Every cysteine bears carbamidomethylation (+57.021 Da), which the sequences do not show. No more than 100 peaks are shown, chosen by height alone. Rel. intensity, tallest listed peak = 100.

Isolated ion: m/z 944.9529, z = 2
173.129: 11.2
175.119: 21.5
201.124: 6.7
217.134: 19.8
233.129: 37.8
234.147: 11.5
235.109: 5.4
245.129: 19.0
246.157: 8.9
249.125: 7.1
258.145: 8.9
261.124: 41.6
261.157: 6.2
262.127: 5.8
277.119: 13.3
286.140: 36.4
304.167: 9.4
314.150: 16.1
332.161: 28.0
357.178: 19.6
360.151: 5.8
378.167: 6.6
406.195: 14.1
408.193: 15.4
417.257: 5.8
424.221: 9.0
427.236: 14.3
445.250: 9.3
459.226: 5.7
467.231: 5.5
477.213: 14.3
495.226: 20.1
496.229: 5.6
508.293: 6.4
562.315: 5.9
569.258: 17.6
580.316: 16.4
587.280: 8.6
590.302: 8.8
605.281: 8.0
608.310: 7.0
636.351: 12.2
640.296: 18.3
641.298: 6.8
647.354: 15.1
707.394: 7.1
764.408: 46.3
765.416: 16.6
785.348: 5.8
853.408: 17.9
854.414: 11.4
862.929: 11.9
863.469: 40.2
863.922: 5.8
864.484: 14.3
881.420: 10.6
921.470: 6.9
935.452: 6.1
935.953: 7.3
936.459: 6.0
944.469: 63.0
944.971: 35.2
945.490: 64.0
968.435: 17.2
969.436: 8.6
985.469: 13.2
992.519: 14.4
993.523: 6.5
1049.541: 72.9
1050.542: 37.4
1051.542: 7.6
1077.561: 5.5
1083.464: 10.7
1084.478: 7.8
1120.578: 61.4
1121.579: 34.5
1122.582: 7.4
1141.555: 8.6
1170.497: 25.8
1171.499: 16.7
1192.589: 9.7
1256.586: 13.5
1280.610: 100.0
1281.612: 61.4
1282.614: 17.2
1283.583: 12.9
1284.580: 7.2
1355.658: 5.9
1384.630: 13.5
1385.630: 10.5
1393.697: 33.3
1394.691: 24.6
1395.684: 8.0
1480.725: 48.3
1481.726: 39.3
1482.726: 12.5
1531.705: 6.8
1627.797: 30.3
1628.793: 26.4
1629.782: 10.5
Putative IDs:
1. YPFSLCAGEVGAGAYVAR picked at isotope +1 (prob. 0.90)
Molecular formula: C85H126N22O25S
Calculated mass: 1886.8985 Da
Observed mass: 1887.891 Da (M+1 peak)
Stretches of unproven order: G11-A12, G13-A14, Y15-V16
Fragment annotation:
internal SL-CO 173.129
y1 175.119
internal SL 201.124
internal PF-CO 217.134
a2 233.129
internal FS 235.109
internal PF 245.129
y2 246.157
b2 261.124
b2 isotope 262.127
internal GEV 286.140
internal PFS-H2O 314.150
internal PFS 332.161
internal AGEV 357.178
b3 408.193
internal PFSL 445.250
a4 467.231
b4-H2O 477.213
b4 495.226
b4 isotope 496.229
y4 508.293
a5 580.316
b5-H2O 590.302
internal PFSLC 605.281
b5 608.310
y6 636.351
y8 764.408
y8 isotope 765.416
y17 2+ 862.929
y9 863.469
parent-H2O 2+ 935.452
parent-H2O 2+ isotope 935.953
parent-H2O 2+ 2nd isotope 936.459
y10 992.519
y10 isotope 993.523
y11 1049.541
y11 isotope 1050.542
y11 2nd isotope 1051.542
y12 1120.578
y12 isotope 1121.579
y12 2nd isotope 1122.582
y13 1280.610
y13 isotope 1281.612
y13 2nd isotope 1282.614
y14 1393.697
y14 isotope 1394.691
y14 2nd isotope 1395.684
y15 1480.725
y15 isotope 1481.726
y15 2nd isotope 1482.726
y16 1627.797
y16 isotope 1628.793
y16 2nd isotope 1629.782

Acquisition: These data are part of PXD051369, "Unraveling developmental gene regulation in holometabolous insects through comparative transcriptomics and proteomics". Sample species: Bombyx mori. Experimental condition: material: whole animal; time: pupa, day 3 post-pupation; stage: pupa. Proteolysis was carried out with trypsin. The instrument in this experiment was Orbitrap Exploris 480; ions were fragmented by HCD.